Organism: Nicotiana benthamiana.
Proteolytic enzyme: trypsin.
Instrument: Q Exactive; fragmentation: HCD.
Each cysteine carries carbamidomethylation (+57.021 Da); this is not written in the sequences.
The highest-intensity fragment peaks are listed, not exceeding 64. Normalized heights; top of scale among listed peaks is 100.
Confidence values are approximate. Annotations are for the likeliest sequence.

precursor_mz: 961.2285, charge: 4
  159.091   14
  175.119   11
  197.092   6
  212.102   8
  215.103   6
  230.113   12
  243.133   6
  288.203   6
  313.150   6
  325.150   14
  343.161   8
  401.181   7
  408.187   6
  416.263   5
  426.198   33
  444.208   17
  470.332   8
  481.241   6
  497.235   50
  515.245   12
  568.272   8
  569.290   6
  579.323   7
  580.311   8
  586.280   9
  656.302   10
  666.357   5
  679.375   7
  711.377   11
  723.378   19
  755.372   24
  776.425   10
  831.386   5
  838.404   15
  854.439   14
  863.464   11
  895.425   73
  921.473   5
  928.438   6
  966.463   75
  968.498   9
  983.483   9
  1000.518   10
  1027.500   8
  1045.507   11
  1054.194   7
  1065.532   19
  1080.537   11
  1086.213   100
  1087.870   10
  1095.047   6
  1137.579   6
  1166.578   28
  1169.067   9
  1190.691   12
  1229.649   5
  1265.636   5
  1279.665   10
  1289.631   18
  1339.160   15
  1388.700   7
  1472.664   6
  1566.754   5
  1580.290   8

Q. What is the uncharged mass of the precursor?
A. The m/z less the proton mass (1.00728), all multiplied by 4, is 3840.885 Da.

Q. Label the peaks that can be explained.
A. 1086.213 y28+++; 497.235 b5-H2O; 426.198 b4-H2O; 1289.631 y21++; 444.208 b4; 1339.160 y22++; 325.150 b3-H2O; 230.113 internal TQ; 515.245 b5; 175.119 y1; 863.464 y7; 1045.507 y16++; 1000.518 y8; 776.425 y6; 983.483 y8-NH3; 586.280 b6; 343.161 b3; 212.102 internal TQ-H2O; 568.272 b6-H2O; 580.311 internal PPSAQV; 1580.290 y27++; 1388.700 y23++; 679.375 y5; 481.241 internal PPSAQ; 1137.579 y9; 243.133 internal EL; 569.290 y9++; 197.092 b2-H2O; 1095.047 y17++; 215.103 b2; 1265.636 y10

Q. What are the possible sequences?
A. (ac)-ATQTAAPPSAQVVGNAFVEQYYQIQHHSPELVYR
Confidence in the match: secure
Could also be: none close

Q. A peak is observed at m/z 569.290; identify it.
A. The signal at m/z 569.290 is annotated y9++: the last 9 residues (HHSPELVYR), charge 2+.

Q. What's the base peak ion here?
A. m/z 1086.213 corresponds to y28+++, i.e. the last 28 residues (PPSAQVVGNAFVEQYYQIQHHSPELVYR), charge 3+.

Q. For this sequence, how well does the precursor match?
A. The m/z should be 961.2288 in theory, so the error is -0.3 ppm.

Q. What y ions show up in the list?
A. y1, y5, y6, y7, y8, y9, y10, y16, y17, y21, y22, y23, y27 and y28.